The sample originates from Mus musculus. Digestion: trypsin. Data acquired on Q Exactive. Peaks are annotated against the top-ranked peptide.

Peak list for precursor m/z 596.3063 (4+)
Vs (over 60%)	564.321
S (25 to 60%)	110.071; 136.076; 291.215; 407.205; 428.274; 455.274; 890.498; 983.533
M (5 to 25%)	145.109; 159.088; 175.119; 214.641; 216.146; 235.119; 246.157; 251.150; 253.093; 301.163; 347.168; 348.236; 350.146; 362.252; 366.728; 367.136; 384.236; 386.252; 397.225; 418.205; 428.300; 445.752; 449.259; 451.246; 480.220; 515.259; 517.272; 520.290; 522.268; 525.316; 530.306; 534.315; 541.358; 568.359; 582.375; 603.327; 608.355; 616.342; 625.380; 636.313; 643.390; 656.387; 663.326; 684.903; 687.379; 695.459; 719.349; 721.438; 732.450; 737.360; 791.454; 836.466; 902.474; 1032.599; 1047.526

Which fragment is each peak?
y1 291.215
Y immonium 136.076
y6 890.498
H immonium 110.071
y2 428.274
whole tag 145.109
b4 636.313
b5-H2O 719.349
b5 737.360
b3 522.268
y2 2+ 214.641
y3 541.358
y4 656.387
NDH internal 367.136
y5 2+ 397.225
y6 2+ 445.752
b1 246.157
PHD internal 350.146
LNDH internal 480.220

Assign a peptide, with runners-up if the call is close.
[+144.1021]-TFENTYLNDHLPHDIHK[+144.1021]
Posterior probability: 0.99

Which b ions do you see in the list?
b1, b3, b4 and b5.